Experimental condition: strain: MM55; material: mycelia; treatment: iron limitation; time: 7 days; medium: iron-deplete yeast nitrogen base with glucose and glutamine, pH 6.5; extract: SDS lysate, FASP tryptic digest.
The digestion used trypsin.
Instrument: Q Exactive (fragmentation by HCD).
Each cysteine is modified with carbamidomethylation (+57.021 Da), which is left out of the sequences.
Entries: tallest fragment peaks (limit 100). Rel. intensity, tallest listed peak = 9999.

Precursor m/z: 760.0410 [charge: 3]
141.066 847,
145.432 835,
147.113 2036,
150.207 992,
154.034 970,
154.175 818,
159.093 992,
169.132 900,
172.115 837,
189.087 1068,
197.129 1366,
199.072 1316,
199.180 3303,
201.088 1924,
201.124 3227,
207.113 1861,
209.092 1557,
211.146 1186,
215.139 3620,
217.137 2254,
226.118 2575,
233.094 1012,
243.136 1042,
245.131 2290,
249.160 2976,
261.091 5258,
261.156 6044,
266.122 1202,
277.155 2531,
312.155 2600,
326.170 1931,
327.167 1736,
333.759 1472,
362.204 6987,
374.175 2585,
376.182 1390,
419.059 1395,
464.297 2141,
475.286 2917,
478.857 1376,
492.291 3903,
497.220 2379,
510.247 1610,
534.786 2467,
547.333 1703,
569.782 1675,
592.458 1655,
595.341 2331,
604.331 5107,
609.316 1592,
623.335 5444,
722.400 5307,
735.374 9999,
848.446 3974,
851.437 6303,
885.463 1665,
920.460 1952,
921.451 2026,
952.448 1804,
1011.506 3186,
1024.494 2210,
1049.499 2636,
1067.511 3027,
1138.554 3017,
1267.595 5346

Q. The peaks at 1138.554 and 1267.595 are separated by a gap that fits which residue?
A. Gap: 129.041 | Match: glutamate (E) | Residue mass: 129.043

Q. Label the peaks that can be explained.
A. 147.113 y1; 197.129 int. LT-H2O; 199.180 a2; 201.088 int. EA; 215.139 int. LT; 217.137 int. IM-CO; 233.094 int. ME-CO; 245.131 int. IM; 249.160 int. YI-CO; 261.091 int. ME; 261.156 y2; 266.122 int. QH; 277.155 int. YI; 362.204 y3; 374.175 int. IME; 464.297 a4; 475.286 y4; 492.291 b4; 497.220 int. HMVE; 510.247 int. LQHM; 569.782 b10²⁺; 595.341 a5; 604.331 y5; 623.335 b5; 722.400 b6; 735.374 y6; 848.446 y7; 851.437 b7; 920.460 b8-H2O; 921.451 b8-NH3; 1011.506 y8; 1049.499 b9-H2O; 1067.511 b9; 1138.554 b10; 1267.595 b11

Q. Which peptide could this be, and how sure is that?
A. ILQHMVESEAEYIMELTNK
Chance of being right: 99%
Not ruled out: none close

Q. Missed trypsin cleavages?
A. There are none.

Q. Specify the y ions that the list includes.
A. y1, y2, y3, y4, y5, y6, y7 and y8.

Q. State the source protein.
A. UTP--glucose-1-phosphate uridylyltransferase (MMYC01_210161, A0A175VPZ3), residues 278 to 296.

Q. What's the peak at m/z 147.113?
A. The signal at m/z 147.113 is annotated y1: the last residue (K), charge 1+.